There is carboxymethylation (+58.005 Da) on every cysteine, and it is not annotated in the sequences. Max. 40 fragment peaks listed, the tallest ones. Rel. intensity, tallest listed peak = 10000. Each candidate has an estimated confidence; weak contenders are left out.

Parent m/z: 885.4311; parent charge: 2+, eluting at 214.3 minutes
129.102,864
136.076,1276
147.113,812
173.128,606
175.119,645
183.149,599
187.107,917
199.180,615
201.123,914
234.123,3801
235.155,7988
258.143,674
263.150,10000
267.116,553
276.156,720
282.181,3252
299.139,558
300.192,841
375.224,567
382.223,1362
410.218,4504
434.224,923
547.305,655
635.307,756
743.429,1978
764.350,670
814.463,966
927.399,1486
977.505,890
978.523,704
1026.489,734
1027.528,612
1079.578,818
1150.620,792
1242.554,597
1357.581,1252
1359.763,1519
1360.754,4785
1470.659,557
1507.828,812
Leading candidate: VSLLDDTVYECVVEK
ID confidence: high
PTMs: only the fixed ones; Calculated mass: 1768.8441 Da; Error: +2.0 ppm; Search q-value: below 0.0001; Order not shown by the fragments: V1-S2, D6-T7, V8-Y9, C11-V12
Annotation: y1-H2O 129.102, imm. Y 136.076, y1 147.113, b2 187.107, y2-H2O 258.143, y2 276.156, b3-H2O 282.181, b3 300.192, y3 375.224, y5 635.307, y6 764.350, y8 1026.489, y10 1242.554, y11 1357.581, y12 1470.659

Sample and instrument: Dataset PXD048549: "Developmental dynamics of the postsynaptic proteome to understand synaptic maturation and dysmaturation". Species in the dataset: Callithrix jacchus and Mus musculus. Sample details: health: normal; time: adult; extract: postsynaptic density fraction. Enzyme: trypsin. Instrument: Q Exactive HF-X (fragmentation by HCD).